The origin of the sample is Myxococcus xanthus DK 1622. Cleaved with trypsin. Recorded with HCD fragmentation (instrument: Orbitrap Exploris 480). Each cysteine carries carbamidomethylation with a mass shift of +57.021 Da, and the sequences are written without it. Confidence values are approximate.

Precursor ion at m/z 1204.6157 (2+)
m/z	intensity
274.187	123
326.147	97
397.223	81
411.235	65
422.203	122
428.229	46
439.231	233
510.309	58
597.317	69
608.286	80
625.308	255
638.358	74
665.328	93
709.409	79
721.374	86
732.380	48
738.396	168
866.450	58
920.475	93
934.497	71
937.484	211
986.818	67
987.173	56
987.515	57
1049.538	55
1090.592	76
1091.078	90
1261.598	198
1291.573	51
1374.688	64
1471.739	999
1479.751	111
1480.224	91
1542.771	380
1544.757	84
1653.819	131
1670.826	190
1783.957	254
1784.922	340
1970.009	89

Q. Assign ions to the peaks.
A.
274.187 → y2
665.328 → y5
934.497 → y8
1049.538 → y9
1261.598 → y11
1374.688 → y12
1471.739 → y13
1542.771 → y14
1670.826 → y15
1783.957 → y16
1970.009 → y17
1090.592 → y19^2
326.147 → b3
439.231 → b4
625.308 → b5
738.396 → b6
866.450 → b7
937.484 → b8
1653.819 → y15-17
422.203 → b4-17
608.286 → b5-17
721.374 → b6-17
920.475 → b8-17
411.235 → a4
597.317 → a5
397.223 → internal PLW
428.229 → internal WLQ
510.309 → internal PLWL

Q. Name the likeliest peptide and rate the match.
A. NNPLWLQAPLPDDVAVEFDVR [confident]

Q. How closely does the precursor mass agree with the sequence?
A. The deviation from the calculated m/z of 1204.6159 is -0.2 ppm.

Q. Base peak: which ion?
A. The peak at m/z 1471.739 belongs to y13, i.e. the last 13 residues (PLPDDVAVEFDVR), charge 1+.